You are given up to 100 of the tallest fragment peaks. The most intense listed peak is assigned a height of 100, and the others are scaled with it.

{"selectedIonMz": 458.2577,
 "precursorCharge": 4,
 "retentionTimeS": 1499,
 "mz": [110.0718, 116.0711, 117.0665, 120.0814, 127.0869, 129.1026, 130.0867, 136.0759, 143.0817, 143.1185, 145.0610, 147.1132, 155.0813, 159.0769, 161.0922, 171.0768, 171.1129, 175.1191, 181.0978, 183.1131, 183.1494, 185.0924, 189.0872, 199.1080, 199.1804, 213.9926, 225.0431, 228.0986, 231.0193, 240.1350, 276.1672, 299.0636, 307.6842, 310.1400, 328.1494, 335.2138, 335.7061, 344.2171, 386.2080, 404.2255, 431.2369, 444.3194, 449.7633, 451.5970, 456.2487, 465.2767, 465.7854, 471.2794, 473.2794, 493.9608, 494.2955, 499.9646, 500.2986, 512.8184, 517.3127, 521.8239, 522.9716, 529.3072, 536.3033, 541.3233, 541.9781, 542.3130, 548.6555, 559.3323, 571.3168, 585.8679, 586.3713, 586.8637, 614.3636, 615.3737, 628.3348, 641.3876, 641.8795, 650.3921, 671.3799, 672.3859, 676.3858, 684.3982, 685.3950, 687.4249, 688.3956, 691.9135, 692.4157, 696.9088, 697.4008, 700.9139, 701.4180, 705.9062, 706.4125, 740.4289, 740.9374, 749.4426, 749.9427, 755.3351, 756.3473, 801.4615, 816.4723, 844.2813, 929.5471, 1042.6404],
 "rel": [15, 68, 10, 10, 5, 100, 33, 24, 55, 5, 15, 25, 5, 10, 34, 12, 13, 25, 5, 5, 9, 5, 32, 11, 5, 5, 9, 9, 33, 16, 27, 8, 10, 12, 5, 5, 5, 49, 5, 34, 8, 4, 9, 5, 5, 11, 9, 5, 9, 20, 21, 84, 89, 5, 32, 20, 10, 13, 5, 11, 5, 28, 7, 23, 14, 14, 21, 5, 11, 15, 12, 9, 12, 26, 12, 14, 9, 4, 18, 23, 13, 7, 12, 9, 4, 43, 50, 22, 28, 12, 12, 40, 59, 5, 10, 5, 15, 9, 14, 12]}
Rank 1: STGSPTEKLIEKRQGAK
Assignment confidence: 99%
Modified residues: none
Calculated mass: 1829.0007 Da
Share of listed intensity explained: 51%
Bonds covered: 11 of 16
Measured neutral mass: 1829.002 Da
Residues the ladder does not order: S1-T2, G3-S4, R13-A16
Matched peaks:
129.1026  y1-H2O
130.0867  y1-NH3
147.1132  y1
161.0922  a2
171.0768  b2-H2O
189.0872  b2
228.0986  b3-H2O
310.1400  internal PTE-H2O
328.1494  internal PTE
335.7061  y6-NH3++
344.2171  y6++
386.2080  y4-NH3
456.2487  internal PTEK
465.2767  y8++
499.9646  y13+++
500.2986  y13+++ isotope
512.8184  y9-H2O++
521.8239  y9++
559.3323  y5
585.8679  y10++
586.3713  y10++ isotope
641.3876  y11-H2O++
641.8795  y11-NH3++
650.3921  y11++
687.4249  y6
691.9135  y12-H2O++
692.4157  y12-H2O++ isotope
700.9139  y12++
701.4180  y12++ isotope
749.4426  y13++
749.9427  y13++ isotope
816.4723  y7
929.5471  y8
1042.6404  y9

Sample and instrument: The sample was obtained from Homo sapiens. Proteolytic enzyme: trypsin. For these spectra the fragmentation method was HCD.